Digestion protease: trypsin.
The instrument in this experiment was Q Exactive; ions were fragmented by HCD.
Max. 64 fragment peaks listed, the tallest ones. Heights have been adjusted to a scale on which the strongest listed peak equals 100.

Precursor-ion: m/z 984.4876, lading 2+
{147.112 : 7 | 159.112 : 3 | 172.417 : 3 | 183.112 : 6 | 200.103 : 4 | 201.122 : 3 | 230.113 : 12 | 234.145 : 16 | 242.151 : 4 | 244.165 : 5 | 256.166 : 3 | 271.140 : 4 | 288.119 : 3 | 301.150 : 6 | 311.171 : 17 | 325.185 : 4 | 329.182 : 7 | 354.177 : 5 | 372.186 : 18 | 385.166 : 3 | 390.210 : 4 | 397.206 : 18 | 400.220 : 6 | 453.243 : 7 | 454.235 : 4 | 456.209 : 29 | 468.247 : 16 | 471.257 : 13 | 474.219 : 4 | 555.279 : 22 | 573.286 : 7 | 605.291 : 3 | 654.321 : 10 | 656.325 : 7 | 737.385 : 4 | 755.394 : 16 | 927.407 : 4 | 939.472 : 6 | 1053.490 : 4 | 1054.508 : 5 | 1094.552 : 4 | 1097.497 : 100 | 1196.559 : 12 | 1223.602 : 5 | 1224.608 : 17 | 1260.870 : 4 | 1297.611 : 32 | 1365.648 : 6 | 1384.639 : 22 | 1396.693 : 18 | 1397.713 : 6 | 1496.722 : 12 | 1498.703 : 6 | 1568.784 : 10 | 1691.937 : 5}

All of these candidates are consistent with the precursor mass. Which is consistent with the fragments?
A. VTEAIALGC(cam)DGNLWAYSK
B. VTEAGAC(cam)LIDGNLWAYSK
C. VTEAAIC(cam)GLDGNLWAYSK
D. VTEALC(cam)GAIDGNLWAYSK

VTEAAIC(cam)GLDGNLWAYSK, labeled C. How many b and y ions match? 7 for A, 7 for B, 9 for C and 7 for D.

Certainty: high, 90%
What each peak is:
ion	m/z
y1	147.112
b2-H2O	183.112
b2	201.122
y2	234.145
int AAI	256.166
y3	397.206
b5-H2O	454.235
y4	468.247
y5	654.321
y9	1053.490
y11	1223.602
b13-NH3	1297.611
y13	1496.722